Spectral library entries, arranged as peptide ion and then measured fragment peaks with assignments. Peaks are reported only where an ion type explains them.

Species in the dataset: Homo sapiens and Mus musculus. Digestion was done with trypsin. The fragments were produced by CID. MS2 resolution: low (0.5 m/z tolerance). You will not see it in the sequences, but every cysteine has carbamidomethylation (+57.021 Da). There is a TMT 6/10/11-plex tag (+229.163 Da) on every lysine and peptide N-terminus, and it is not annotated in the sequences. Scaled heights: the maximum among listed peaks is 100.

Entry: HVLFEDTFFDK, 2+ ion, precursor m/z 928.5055
367.12	49	b1
376.22	50	y1
708.26	19	b4-H2O
740.83	38	b10 2+
855.51	19	b5
886.27	91	y5
970.39	34	b6
1001.22	100	y6
1130.37	39	y7
1277.23	38	y8
1390.44	44	y9
1391.49	26	y9 isotope
1489.35	71	y10
1490.38	47	y10 isotope
Match probability: 99%